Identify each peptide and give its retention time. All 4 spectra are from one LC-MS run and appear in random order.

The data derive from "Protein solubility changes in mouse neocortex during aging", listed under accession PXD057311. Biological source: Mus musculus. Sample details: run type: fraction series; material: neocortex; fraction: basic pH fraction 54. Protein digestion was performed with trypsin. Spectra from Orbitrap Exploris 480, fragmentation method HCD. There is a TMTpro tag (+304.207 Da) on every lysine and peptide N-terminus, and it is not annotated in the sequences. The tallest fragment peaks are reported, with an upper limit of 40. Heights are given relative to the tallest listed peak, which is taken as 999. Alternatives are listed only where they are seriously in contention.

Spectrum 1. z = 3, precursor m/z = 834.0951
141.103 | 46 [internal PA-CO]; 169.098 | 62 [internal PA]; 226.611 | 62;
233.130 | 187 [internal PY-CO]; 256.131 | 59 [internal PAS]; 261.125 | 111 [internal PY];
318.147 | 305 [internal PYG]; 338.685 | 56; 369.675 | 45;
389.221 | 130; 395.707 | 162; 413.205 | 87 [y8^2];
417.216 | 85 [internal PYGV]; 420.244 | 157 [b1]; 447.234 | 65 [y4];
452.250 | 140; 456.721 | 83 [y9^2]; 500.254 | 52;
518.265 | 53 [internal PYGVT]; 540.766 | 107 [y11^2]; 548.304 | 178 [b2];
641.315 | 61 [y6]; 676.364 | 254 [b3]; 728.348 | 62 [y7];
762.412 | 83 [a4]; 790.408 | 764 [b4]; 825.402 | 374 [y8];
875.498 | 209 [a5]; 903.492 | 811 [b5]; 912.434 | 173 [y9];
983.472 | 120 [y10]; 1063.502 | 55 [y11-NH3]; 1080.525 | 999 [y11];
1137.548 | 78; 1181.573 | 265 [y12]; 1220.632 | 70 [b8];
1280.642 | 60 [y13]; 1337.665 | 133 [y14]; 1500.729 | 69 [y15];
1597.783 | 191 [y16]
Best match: DQQNLPYGVTPASPSGHSQGR
Chance of being right: 99%
Retention time: 52.5 min

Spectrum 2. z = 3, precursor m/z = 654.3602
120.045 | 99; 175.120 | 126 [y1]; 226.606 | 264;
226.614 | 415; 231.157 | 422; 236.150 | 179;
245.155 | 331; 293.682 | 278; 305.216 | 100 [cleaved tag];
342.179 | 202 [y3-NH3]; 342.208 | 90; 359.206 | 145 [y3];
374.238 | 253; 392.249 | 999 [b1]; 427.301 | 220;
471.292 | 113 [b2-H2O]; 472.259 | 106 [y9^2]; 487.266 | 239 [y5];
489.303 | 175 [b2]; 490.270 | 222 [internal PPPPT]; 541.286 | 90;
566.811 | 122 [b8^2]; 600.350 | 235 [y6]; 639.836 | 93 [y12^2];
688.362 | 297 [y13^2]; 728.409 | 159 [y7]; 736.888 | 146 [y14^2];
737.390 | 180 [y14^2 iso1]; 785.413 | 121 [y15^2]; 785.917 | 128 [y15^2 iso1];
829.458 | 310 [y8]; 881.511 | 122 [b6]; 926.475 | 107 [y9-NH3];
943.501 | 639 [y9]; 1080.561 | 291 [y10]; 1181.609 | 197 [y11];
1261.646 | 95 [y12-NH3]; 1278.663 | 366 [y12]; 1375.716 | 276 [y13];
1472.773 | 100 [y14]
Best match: SPPPPTHNTQLGAPSR
Chance of being right: 99%
Retention time: 28.6 min

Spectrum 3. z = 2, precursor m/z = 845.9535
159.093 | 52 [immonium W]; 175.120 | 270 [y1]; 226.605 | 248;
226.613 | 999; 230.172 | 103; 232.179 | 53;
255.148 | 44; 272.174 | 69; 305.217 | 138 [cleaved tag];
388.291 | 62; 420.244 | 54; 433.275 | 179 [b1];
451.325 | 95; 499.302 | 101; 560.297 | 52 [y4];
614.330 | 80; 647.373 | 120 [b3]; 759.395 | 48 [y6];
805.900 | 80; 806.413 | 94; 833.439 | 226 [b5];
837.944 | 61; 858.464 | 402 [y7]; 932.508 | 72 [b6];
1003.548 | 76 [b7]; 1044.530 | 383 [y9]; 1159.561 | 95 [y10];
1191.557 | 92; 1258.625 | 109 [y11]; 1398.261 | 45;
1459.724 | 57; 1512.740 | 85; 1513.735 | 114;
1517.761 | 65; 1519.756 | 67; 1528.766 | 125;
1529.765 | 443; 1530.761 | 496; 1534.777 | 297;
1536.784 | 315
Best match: QVDADVAQQWAR
Chance of being right: 99%
Retention time: 78.3 min

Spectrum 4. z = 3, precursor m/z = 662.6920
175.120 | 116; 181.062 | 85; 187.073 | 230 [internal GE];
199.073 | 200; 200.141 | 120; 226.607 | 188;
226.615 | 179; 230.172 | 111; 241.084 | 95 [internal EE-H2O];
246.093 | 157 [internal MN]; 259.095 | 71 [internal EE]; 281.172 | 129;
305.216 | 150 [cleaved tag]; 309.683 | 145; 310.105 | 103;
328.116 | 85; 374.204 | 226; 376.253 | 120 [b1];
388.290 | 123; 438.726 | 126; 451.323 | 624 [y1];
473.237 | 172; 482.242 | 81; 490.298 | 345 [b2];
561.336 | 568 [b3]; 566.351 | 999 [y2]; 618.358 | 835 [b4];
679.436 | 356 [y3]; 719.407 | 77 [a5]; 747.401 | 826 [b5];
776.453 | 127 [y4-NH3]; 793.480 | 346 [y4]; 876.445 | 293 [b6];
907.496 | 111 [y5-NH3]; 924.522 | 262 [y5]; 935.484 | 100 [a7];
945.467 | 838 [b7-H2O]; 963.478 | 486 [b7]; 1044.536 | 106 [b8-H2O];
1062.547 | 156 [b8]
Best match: ANAGEESVMNLDK
Chance of being right: 99%
Retention time: 85.4 min